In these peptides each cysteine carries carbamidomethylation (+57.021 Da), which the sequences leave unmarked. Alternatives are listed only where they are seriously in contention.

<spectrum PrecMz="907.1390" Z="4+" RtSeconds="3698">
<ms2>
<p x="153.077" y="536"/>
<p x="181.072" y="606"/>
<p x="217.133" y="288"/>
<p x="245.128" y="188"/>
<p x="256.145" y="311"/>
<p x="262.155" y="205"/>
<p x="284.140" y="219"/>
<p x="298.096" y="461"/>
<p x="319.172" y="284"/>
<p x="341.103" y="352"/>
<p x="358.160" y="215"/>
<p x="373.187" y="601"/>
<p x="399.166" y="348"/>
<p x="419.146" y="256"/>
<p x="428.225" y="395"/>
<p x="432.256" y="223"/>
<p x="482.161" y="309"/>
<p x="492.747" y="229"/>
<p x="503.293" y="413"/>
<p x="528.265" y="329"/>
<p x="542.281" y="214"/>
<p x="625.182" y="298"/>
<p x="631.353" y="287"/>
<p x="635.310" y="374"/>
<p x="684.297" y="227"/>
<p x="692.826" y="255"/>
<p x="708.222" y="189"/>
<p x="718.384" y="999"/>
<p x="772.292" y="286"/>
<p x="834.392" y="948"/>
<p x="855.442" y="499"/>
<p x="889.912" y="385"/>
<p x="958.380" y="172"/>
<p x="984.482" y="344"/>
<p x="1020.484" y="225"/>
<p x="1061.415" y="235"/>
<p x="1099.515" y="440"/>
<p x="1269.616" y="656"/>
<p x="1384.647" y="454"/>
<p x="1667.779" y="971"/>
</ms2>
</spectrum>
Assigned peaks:
ion	m/z
y_3	319.17
y_4	432.26
y_5	503.29
y_6	631.35
y_7	718.38
y_8	855.44
y_8 2+	428.23
y_9	984.48
y_9 2+	492.75
y_10	1099.52
y_12	1269.62
y_12 2+	635.31
y_13	1384.65
y_13 2+	692.83
y_15	1667.78
y_15 2+	834.39
y_18 2+	1020.48
b_1	181.07
b_2	341.10
y_16-NH3 2+	889.91
a_1	153.08
internal PF-CO	217.13
internal PF	245.13
internal PW-CO	256.15
internal PW	284.14
internal LDE	358.16
internal PFQ	373.19
internal PWD	399.17
internal PWDGLD	684.30
Peptide call: [+43.0058]-HCWDTFVDHQGCPFQPWDGLDEHSQALSGR (0.90)
Matched intensity: 81%
From protein: DNA dC->dU-editing enzyme APOBEC-3A (APOBEC3A, P31941)
Protein's organism: Homo sapiens

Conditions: This one is from Homo sapiens. Sample details: clinical group: histologically normal; time: adult; material: monocytes; extract: basic reversed-phase peptide fractionation; method: basic reversed-phase fractionation, LTQ Orbitrap Elite; fraction: 14. The proteins had been digested by trypsin. Acquired with HCD fragmentation.